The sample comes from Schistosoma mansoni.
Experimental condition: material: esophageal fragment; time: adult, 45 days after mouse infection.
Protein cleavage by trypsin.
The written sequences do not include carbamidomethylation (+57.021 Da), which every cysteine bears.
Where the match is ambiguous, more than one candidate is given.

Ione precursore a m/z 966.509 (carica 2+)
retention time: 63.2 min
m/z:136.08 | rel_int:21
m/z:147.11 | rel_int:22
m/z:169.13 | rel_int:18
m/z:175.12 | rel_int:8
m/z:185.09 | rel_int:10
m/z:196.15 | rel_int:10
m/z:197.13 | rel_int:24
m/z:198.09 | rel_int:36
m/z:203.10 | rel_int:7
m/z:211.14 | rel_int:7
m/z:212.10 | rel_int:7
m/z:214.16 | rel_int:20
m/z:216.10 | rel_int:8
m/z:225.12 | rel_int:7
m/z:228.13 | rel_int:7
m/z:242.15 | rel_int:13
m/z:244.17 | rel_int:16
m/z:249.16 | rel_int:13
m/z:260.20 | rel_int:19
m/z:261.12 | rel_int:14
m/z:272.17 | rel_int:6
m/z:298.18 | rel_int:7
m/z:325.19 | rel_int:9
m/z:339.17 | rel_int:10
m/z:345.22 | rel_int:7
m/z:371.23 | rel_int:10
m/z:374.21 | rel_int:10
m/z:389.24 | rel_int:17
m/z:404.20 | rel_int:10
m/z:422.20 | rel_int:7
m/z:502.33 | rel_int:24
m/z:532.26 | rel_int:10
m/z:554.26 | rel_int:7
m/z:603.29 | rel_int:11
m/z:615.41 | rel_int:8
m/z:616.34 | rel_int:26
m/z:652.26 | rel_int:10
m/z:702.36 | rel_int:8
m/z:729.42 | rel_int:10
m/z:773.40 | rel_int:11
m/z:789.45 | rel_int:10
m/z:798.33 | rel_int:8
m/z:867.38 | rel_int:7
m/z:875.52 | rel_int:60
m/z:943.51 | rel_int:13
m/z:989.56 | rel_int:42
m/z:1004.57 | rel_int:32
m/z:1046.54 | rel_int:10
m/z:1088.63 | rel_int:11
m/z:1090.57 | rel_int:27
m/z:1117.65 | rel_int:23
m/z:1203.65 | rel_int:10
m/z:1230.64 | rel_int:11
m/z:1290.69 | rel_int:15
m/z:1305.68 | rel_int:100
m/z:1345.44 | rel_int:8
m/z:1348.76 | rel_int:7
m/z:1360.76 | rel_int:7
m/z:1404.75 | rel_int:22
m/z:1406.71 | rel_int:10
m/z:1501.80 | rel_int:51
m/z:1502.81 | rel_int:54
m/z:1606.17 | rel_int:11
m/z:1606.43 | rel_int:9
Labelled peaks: [(147.11, "y1 +K"), (244.17, "y2 +P"), (404.20, "y3 +C"), (532.26, "y5 +GA"), (603.29, "y6 +A"), (702.36, "y7 +V"), (773.40, "y8 +A"), (943.51, "y10 +GI"), (1090.57, "y11 +F"), (1203.65, "y12 +L"), (1290.69, "y13 +S"), (1046.54, "b9"), (1230.64, "b11 +IA"), (249.16, "a2"), (136.08, "immonium Y")]
Call: LYIDHSLFGIAVAGACPK
Assignment confidence: near certain, 99%
Mods: only the fixed ones | Formula: C89H138N22O24S | Calculated monoisotopic mass: 1930.9975 Da | Explained intensity: 20% | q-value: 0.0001 | Residues whose order the peaks leave open: L1-H5, G14-A15
Looks chimeric with: QLNTDNEIEPYIIEIK/2 at m/z 966.50, with b2 242.15, y2 260.20, y3 389.24, y4 502.33, y5 615.41, y7 875.52, y8 1004.57, y9 1117.65